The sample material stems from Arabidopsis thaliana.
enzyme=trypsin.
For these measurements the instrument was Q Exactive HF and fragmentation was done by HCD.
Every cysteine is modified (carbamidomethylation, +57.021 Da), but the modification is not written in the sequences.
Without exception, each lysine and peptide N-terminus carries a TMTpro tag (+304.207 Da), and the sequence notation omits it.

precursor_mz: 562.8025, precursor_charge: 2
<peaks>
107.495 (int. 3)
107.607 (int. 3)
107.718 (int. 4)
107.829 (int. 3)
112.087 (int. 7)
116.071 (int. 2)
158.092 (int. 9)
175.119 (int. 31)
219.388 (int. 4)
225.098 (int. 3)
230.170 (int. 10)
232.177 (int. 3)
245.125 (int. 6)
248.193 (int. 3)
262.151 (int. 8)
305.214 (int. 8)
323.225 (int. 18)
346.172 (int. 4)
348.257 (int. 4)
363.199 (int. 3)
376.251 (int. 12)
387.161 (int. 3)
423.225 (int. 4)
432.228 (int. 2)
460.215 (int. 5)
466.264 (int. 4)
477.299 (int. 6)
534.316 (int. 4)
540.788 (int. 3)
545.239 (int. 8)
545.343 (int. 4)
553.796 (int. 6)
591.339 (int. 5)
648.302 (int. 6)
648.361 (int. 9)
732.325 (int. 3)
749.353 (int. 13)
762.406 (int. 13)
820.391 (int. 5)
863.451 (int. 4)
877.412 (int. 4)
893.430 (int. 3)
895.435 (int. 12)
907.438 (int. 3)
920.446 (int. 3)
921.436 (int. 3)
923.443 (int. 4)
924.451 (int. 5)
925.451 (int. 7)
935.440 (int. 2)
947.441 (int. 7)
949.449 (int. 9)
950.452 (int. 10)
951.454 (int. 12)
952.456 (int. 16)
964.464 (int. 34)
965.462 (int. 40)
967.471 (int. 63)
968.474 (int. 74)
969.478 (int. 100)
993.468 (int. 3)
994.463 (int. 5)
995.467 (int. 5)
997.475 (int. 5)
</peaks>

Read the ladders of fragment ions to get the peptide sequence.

Precursor m/z 562.8025 at 2+ works out to 1123.590 Da neutral mass.

y series read C-terminus first; origin at water plus a proton (19.018):
y1 175.119: +156.101 = R
y2 262.151: +87.032 = S
y3 363.199: +101.048 = T
y? 648.302: +285.103 = a gap that this step does not resolve
y? 749.353: +101.051 = T
What is left from the last y ion to MH+: 375.24 = A with the terminal +304.21

b series, N-terminal end first, starting from the mass of a proton (1.007):
b1 376.251: +375.244 = A with the terminal +304.21
b2 477.299: +101.048 = T
b3 534.316: +57.017 = G
b4 591.339: +57.023 = G
b5 648.361: +57.022 = G
b6 762.406: +114.045 = N
b7 863.451: +101.045 = T
Remaining mass between the last b ion and MH+ - H2O: 243.14 = perhaps R + S (order unknown)

The matching peptide is ATGGGNTSR; 1123.591 Da is its calculated mass.

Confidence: 99%
Peak labels:
175.119: y1
262.151: y2
363.199: y3
648.302: y7
749.353: y8
376.251: b1
477.299: b2
534.316: b3
591.339: b4
648.361: b5
762.406: b6
863.451: b7
158.092: y1-17
245.125: y2-17
346.172: y3-17
460.215: y4-17
732.325: y8-17
348.257: a1
553.796: parent-18^2+
112.087: immonium R-17
305.214: tag ion